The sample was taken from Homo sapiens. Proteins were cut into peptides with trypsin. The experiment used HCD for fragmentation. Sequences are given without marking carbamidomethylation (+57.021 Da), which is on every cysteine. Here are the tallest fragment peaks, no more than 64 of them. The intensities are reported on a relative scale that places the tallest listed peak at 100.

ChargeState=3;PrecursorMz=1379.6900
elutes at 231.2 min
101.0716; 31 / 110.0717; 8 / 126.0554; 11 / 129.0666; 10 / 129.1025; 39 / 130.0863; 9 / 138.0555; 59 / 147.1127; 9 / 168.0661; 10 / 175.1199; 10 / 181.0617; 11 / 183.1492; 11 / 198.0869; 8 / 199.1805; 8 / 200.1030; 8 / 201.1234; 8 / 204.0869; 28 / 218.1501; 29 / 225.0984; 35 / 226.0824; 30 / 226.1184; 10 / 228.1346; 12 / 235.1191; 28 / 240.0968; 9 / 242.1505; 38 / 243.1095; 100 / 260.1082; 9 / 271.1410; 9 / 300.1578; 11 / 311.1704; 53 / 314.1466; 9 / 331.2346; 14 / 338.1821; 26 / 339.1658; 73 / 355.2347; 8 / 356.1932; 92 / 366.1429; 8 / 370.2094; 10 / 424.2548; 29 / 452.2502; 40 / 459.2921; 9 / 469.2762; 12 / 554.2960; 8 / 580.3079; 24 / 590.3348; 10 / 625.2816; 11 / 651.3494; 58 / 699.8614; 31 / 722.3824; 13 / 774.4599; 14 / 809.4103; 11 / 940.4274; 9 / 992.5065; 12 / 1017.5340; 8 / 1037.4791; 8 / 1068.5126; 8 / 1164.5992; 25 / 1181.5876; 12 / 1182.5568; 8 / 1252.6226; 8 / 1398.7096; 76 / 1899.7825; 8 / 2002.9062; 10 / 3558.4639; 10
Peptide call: QNLLQAAGNVGQASGELLQQIGESDTDPHFQDALMQLAK with an M+1 precursor 0.85
Modifications: none | Formula: C176H283N51O62S | Calculated mass: 4135.0280 Da | Matched intensity: 73% | Cleavages seen: 14 of 38 | From protein: Talin-1 (TLN1, Q9Y490) | Residues whose order the peaks leave open: Q1-N2, Q5-I21, G22-D27, Q31-D32, A33-L34
Ions assigned: 147.11 y1; 218.15 y2; 331.23 y3; 459.29 y4; 590.33 y5; 774.46 y7; 1017.53 y9; 1164.60 y10; 651.35 y11++; 1398.71 y12; 699.86 y12++; 2002.91 y18; 243.11 b2; 356.19 b3; 469.28 b4; 129.10 y1-H2O; 130.09 y1-NH3; 201.12 y2-NH3; 225.10 b2-H2O; 226.08 b2-NH3; 338.18 b3-H2O; 339.17 b3-NH3; 452.25 b4-NH3; 580.31 b5-NH3; 722.38 b7-NH3; 992.51 b10-NH3; 101.07 a1; 129.07 int AG; 200.10 int QA; 228.13 int NL; 235.12 int PH; 242.15 int LQ; 260.11 int MQ; 271.14 int QAA; 300.16 int GEL; 314.15 int AAGN; 355.23 int LLQ; 370.21 int LQQ; 110.07 H immonium